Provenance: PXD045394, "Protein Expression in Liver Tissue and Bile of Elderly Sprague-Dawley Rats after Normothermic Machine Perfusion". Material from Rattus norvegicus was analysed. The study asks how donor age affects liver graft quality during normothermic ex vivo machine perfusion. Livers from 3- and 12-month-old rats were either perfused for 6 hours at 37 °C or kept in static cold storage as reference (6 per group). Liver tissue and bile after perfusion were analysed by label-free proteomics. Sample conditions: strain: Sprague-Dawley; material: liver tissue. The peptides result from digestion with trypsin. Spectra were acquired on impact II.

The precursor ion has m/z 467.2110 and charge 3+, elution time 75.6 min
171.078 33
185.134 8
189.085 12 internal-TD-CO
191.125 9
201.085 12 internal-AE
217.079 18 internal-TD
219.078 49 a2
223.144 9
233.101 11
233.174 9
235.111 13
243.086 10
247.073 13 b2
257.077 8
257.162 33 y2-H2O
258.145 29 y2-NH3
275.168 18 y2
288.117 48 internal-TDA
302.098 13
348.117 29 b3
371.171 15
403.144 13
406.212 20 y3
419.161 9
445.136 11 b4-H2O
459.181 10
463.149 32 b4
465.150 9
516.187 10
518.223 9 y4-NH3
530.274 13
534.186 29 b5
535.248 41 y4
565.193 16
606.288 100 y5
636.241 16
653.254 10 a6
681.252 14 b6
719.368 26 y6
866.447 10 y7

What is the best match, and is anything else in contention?
1. DMTDAFLAEMQK, 0.99

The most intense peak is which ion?
The ion at m/z 606.288 is y5, corresponding to the last 5 residues (AEMQK), charge 1+.

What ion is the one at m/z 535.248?
m/z: 535.248 | Ion: y4 | Description: the last 4 residues (EMQK), charge 1+